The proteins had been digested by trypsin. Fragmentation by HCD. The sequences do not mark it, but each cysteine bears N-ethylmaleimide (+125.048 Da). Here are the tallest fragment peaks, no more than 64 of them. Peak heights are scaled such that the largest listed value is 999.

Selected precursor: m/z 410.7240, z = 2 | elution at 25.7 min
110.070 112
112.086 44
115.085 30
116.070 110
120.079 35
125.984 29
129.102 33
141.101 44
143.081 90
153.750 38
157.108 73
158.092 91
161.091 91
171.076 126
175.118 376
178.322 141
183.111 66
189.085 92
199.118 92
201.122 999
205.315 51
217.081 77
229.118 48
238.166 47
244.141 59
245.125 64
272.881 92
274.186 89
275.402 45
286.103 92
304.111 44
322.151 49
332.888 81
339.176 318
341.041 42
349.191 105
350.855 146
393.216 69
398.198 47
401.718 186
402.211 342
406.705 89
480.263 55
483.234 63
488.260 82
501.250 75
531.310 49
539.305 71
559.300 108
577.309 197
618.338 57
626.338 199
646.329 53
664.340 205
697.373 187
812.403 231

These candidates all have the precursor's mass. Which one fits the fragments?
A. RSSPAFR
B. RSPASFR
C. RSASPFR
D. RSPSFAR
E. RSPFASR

E; RSPFASR.

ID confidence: secure
Ions assigned: 175.118 = y1, 402.211 = precursor-17^2, 664.340 = y6, 577.309 = y5, 401.718 = precursor-18^2, 559.300 = b5, 158.092 = y1-17, 488.260 = b4, 157.108 = y1-18, 245.125 = y2-17, 244.141 = b2, 618.338 = a6, 480.263 = y4, 646.329 = b6, 112.086 = Imm-R-17, 120.079 = Imm-F